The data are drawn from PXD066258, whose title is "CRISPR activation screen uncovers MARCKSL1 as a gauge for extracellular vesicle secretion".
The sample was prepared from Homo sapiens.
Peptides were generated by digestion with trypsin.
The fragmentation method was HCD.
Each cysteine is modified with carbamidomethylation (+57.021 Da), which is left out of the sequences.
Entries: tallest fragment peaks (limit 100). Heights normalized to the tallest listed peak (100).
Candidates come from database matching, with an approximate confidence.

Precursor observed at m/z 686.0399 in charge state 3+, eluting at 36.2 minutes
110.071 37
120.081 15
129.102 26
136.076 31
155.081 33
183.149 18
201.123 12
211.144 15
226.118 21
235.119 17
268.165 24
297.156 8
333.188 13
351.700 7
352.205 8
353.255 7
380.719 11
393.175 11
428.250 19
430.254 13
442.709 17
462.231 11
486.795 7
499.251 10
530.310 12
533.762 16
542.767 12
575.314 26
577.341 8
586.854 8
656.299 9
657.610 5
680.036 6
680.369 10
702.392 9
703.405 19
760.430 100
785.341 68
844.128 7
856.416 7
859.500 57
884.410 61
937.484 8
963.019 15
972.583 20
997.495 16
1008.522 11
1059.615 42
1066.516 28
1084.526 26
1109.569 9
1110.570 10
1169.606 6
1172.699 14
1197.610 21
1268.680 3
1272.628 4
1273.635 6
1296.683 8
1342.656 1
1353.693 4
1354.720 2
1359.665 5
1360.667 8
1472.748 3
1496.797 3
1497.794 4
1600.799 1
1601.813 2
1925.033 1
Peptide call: RDEPTGEVLSLVGKLEGTR
ID confidence: 0.99
Competing matches: none in contention
Chemical formula: C87H150N26O31; Theoretical neutral mass: 2055.0960 Da; Precursor mass error: +0.9 ppm; Share of listed intensity explained: 65%; Bond coverage: 11 of 18; Protein match: U5 small nuclear ribonucleoprotein 200 kDa helicase (SNRNP200, O75643); Residues: 33-51; Organism: Homo sapiens; Stretches of unproven order: R1-G6, G17-R19
Peak assignments:
333.188,y3+
462.231,y4+
575.314,y5+
703.405,y6+
352.205,y6++
760.430,y7+
380.719,y7++
859.500,y8+
430.254,y8++
972.583,y9+
486.795,y9++
1059.615,y10+
530.310,y10++
1172.699,y11+
586.854,y11++
656.299,b6+
785.341,b7+
393.175,b7++
884.410,b8+
442.709,b8++
997.495,b9+
499.251,b9++
1084.526,b10+
542.767,b10++
1197.610,b11+
1296.683,b12+
1353.693,b13+
1066.516,b10-H2O+
533.762,b10-H2O++
856.416,a8+
1268.680,a12+
680.036,prec-H2O+++
680.369,prec-NH3+++
201.123,LS internal
428.250,GKLE internal